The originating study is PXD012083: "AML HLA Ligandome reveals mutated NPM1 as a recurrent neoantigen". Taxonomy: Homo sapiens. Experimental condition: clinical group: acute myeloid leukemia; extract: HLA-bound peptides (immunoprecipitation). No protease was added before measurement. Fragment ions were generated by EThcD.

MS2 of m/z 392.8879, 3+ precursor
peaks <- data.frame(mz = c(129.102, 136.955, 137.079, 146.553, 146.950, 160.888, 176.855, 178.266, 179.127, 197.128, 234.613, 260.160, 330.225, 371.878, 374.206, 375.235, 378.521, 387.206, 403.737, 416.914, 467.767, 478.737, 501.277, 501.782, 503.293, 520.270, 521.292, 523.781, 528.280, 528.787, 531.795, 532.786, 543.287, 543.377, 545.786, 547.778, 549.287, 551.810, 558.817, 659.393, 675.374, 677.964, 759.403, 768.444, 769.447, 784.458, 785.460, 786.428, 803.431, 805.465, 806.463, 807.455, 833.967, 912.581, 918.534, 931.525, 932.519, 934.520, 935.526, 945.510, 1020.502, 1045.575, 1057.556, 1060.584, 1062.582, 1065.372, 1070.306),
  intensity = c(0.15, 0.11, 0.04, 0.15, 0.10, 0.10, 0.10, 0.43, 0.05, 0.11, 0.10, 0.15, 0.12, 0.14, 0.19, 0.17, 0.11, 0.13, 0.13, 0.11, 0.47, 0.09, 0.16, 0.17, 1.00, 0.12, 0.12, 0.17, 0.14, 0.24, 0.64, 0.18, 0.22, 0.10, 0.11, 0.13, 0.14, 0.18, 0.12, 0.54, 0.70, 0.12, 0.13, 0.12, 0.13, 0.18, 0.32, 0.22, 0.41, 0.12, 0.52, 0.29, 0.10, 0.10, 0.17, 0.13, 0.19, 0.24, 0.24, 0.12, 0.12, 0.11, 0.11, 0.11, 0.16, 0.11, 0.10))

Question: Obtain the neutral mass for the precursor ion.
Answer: Evaluating 3 × (m/z − 1.00728) gives 1175.642 Da.

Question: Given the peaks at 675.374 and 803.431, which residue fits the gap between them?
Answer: Subtraction gives 128.057, which matches the residue mass of glutamine (Q) (128.059).

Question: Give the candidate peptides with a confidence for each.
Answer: TQKQRFQQL
Conf.: confident, 99%
Also possible: nothing close

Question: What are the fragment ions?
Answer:
| m/z | ion |
|---|---|
| 503.293 | c4 |
| 675.374 | z5 |
| 531.795 | c8++ |
| 659.393 | c5 |
| 806.463 | c6 |
| 467.767 | c7++ |
| 803.431 | z6 |
| 935.526 | c7 M+1 |
| 934.520 | c7 |
| 375.235 | c3 |
| 1062.582 | c8 |
| 260.160 | y2 |
| 387.206 | prec-NH3+++ |
| 403.737 | c6++ |
| 931.525 | z7 |

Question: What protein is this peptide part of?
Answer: Mitochondrial import inner membrane translocase subunit Tim8 A (TIMM8A, O60220), residues 27 to 35.

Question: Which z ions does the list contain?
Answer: z5, z6 and z7.